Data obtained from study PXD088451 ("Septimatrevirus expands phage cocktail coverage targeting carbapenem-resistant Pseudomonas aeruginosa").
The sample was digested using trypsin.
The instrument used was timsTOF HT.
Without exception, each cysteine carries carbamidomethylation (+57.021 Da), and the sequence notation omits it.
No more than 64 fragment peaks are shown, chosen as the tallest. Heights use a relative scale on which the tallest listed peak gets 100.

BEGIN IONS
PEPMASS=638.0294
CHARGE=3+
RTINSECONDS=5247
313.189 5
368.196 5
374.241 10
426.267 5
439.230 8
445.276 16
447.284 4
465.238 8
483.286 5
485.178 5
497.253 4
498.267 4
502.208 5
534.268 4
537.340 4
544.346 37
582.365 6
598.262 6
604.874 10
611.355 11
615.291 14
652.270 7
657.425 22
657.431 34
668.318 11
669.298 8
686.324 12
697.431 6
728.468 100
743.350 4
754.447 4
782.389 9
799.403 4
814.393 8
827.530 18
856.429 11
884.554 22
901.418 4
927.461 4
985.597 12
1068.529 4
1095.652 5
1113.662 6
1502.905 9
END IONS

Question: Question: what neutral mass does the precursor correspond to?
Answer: The calculation (m/z − 1.00728) × 3 returns 1911.066 Da.

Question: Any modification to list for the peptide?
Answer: No modifications to list.

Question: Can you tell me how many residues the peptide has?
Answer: 21 residues long.

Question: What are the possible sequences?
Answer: GMNAQLAIGATGVALVAAGVK - 0.99

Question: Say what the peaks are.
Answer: y8 (728.468), y6 (544.346), y7 (657.431), y10 (884.554), y9 (827.530), y5 (445.276), b6 (615.291), y11 (985.597), b7 (686.324), b7-18 (668.318), b9 (856.429), y14-18^2+ (604.874), y4 (374.241), b8-17 (782.389), b7-17 (669.298), b6-17 (598.262), y13 (1113.662), y16-17^2+ (697.431), b5-17 (485.178), y13-18 (1095.652), b5 (502.208), internal QLAI (426.267), b12-17 (1068.529), b8 (799.403), b10 (927.461)

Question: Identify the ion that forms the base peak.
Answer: The identity of the m/z 728.468 peak is y8: the last 8 residues (ALVAAGVK), charge 1+.